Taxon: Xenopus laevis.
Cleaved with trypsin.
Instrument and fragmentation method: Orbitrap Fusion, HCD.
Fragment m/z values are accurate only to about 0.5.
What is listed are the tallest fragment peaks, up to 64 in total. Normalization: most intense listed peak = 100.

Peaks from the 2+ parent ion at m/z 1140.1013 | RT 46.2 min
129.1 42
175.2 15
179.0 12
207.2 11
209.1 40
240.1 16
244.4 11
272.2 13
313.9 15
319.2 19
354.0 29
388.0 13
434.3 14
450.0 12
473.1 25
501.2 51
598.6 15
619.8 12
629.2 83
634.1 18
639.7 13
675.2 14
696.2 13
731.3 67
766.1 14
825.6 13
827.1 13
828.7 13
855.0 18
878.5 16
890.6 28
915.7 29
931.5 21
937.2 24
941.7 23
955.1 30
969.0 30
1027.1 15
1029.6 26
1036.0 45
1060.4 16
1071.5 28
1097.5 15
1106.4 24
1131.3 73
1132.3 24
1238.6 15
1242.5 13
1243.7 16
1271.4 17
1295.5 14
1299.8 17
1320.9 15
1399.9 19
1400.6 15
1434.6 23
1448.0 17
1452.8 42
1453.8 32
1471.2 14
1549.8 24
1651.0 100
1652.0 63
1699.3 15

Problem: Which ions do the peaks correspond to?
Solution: 175.2 is y1, 209.1 is b2, 319.2 is y3, 473.1 is a4, 501.2 is b4, 629.2 is b5, 731.3 is y7, 1027.1 is y19-18(2+), 1036.0 is y19(2+), 1071.5 is y20(2+), 1131.3 is precursor-18(2+), 1242.5 is y12, 1452.8 is y14, 1453.8 is y14 iso1, 1651.0 is y16, 1652.0 is y16 iso1

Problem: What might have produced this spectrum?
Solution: HAYEKPTPIQAQAIPAIMSGR (0.99)

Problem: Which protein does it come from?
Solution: Probable ATP-dependent RNA helicase DDX46 (ddx46.L, A0A8J0UNW0), residues 389 to 409 (other genes whose proteins hold it: 1).